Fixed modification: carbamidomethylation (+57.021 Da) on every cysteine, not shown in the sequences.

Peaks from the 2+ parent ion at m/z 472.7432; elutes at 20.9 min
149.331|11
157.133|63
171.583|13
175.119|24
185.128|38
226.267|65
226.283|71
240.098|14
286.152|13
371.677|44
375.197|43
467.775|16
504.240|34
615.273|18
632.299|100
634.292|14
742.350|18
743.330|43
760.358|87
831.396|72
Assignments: 175.119 y1, 375.197 y3, 504.240 y4, 632.299 y5, 760.358 y6, 831.396 y7, 185.128 b2, 286.152 y2-H2O, 615.273 y5-NH3, 742.350 y6-H2O, 743.330 y6-NH3, 371.677 y6-H2O^2, 157.133 a2
Possible sequences:
  LAQQEAER | almost certain, 99%
PTMs: none | Formula: C38H65N13O15 | Monoisotopic mass: 943.4723 Da | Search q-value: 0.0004 | From protein: SAP domain-containing protein (CHLRE_15g635650v5, A0A0M5MUP5) | Protein positions: 1231-1238 | Taxon: Chlamydomonas reinhardtii | Neutral mass: 943.472 Da

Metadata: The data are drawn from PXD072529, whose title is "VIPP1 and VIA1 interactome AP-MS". Species in the dataset: Synechocystis sp. PCC 6803 and Chlamydomonas reinhardtii. Experimental condition: extract: co-immunoprecipitation eluate, in-gel trypsin digest. Digestion of the proteins employed trypsin. These are HCD spectra.